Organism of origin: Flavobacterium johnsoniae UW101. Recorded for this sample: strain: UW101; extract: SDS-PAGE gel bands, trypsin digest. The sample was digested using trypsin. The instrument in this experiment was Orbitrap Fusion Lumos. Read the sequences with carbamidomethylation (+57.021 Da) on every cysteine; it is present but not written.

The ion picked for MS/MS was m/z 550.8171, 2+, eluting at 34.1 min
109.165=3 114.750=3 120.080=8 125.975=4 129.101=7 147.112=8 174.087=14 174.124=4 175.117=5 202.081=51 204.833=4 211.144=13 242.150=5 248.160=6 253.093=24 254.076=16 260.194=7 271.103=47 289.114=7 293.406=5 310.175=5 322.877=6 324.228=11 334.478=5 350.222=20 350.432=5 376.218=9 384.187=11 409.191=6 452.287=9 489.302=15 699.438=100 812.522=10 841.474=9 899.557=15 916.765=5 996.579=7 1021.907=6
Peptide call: NSSIPILQTK 0.99
Chemical formula: C48H85N13O16
Monoisotopic mass: 1099.6237 Da
Mass error: -3.7 ppm
Source protein: Acyltransferase 3 (Fjoh_4804, A5FAG1)
Position in protein: 5-14
Protein's organism: Flavobacterium johnsoniae
Precursor neutral mass: 1099.620 Da
Residues the ladder does not order: N1-S2, P5-I6
Peak annotations: [(129.101, "y1-H2O"), (147.112, "y1"), (174.087, "a2"), (202.081, "b2"), (211.144, "int. IP"), (242.150, "int. LQ"), (248.160, "y2"), (271.103, "b3-H2O"), (289.114, "b3"), (324.228, "int. IPI"), (350.222, "y6++"), (376.218, "y3"), (384.187, "b4-H2O"), (452.287, "int. PILQ"), (489.302, "y4"), (699.438, "y6"), (812.522, "y7"), (899.557, "y8")]